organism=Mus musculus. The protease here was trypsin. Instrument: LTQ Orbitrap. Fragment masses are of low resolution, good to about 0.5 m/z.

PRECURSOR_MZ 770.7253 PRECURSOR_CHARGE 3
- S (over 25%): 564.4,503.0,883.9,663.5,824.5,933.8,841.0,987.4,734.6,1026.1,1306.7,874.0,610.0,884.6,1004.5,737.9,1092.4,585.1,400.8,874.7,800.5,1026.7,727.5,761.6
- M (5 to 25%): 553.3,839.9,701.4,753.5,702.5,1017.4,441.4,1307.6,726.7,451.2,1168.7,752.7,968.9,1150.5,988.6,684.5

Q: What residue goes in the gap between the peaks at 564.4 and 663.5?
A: The step is 99.1; valine (V) has residue mass 99.1 and matches it.

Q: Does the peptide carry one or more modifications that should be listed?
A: Yes, namely carbamidomethylation on C2, a heavy SILAC label on K9 and a heavy SILAC label on R21.

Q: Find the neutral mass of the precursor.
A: The m/z less the proton mass (1.00728), all multiplied by 3, is 2309.154 Da.

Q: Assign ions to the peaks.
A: y4 = 451.2 | y5 +I = 564.4 | y6 +V = 663.5 | y7 +H = 800.5 | y7^2 = 400.8 | y9 +GF = 1004.5 | y9^2 = 503.0 | y11^2 +VD = 610.0 | y13^2 +K[Label:13C(6)]D = 734.6 | y16^2 +SPD = 883.9 | y17^2 +V = 933.8 | y18^2 +A = 968.9 | y19^2 +N = 1026.1 | y19^3 = 684.5 | y20^3 +C[Carbamidomethyl] = 737.9 | b10 = 1092.4 | b12 +VD = 1306.7 | b15^2 +GFH = 824.5 | b16^2 +V = 874.0 | b18^2 +IN = 987.4 | b12 M+1 = 1307.6

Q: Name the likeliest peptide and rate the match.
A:
* VC[Carbamidomethyl]NAVSPDK[Label:13C(6)]DVDGFHVINVGR[Label:13C(6)] (prob. 99%)

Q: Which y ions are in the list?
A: y4, y5, y6, y7, y9, y11, y13, y16, y17, y18, y19 and y20.